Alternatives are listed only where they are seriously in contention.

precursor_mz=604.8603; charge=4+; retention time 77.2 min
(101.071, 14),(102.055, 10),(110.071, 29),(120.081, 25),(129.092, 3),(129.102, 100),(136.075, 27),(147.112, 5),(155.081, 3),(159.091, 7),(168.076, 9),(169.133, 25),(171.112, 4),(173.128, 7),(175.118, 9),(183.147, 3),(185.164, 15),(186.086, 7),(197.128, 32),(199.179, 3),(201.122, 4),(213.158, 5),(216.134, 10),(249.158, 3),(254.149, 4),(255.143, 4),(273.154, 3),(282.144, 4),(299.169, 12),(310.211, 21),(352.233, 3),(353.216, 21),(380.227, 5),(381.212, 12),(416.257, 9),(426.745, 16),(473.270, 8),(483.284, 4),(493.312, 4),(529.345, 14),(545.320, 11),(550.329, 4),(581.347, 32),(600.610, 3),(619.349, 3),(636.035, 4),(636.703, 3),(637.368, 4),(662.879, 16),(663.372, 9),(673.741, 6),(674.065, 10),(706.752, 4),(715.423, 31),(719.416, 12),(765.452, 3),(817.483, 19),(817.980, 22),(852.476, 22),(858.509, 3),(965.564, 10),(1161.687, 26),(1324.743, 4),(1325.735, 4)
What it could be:
  QGLVIGSKPVIYPVLHWLLQR, 99%
Mods: none
Formula: C116H186N30O26
Calculated mass: 2415.4155 Da
Precursor mass error: -1.4 ppm
Bond coverage: 14 of 20
Source protein: Intraflagellar transport protein 81 homolog (IFT81, Q8WYA0)
Location: 88-108
Protein's organism: Homo sapiens
Neutral mass: 2415.412 Da
Stretches of unproven order: Q1-G2, G6-K8, P9-V10, P13-V14, L19-Q20
Explained peaks: 101.071 is a_1 | 110.071 is imm. H | 136.075 is imm. Y | 159.091 is imm. W | 168.076 is b_2-18 | 169.133 is PV-28 internal | 171.112 is GL internal | 175.118 is y_1 | 185.164 is LV-28 internal | 186.086 is b_2 | 197.128 is PV internal | 213.158 is LV internal | 216.134 is SK internal | 255.143 is GSK-18 internal | 273.154 is GSK internal | 282.144 is b_3-17 | 299.169 is b_3 | 310.211 is PVI internal | 380.227 is b_4-18 | 381.212 is b_4-17 | 416.257 is y_3 | 426.745 is y_6(2+) | 483.284 is y_7(2+) | 493.312 is b_5-18 | 529.345 is y_4 | 545.320 is y_13(3+) | 550.329 is b_6-18 | 581.347 is y_9(2+) | 600.610 is precursor-17(4+) | 636.035 is y_16(3+) | 637.368 is b_7-18 | 662.879 is y_10(2+) | 673.741 is y_17(3+) | 706.752 is y_18(3+) | 715.423 is y_5 | 719.416 is y_11(2+) | 765.452 is b_8-18 | 817.483 is y_13(2+) | 817.980 is y_13(2+)+i | 852.476 is y_6 | 965.564 is y_7 | 1161.687 is y_9 | 1324.743 is y_10 | 1325.735 is y_10+i

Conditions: The sample derives from Homo sapiens. Sample conditions: material: ejaculated spermatozoa. Digest: trypsin. How were the ions fragmented? By HCD.